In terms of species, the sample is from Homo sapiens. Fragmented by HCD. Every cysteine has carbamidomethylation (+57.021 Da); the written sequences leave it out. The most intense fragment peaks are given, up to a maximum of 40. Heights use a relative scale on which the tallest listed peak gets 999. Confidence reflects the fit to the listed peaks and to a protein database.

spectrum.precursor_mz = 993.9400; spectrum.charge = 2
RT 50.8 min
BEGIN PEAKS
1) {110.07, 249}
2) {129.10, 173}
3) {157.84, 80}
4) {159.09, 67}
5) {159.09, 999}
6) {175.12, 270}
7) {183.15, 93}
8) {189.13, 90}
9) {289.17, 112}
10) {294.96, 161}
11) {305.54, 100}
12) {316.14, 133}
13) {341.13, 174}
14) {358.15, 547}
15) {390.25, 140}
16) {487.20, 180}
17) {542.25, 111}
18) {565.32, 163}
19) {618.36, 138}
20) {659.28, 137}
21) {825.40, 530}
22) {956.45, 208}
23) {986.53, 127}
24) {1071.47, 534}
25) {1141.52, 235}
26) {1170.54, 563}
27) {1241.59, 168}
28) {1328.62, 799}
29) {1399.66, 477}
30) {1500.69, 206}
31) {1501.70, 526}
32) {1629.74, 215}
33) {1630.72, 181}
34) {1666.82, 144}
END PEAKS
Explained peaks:
159.09 → immonium W
175.12 → y1+
289.17 → y2+
341.13 → b3-NH3+
358.15 → b3+
487.20 → b4+
565.32 → y4+
659.28 → b6+
825.40 → y6+
956.45 → y7+
1071.47 → y8+
1170.54 → y9+
1241.59 → y10+
1328.62 → y11+
1399.66 → y12+
1500.69 → y13+
1629.74 → y14+
Candidate sequences:
1) NGWETASAVDMMELYNR 99%
Error: +2.2 ppm | Intensity explained: 70% | Protein match: Leucine carboxyl methyltransferase 1 (LCMT1, Q9UIC8) | Position in protein: 271-287 | Measured neutral mass: 1985.865 Da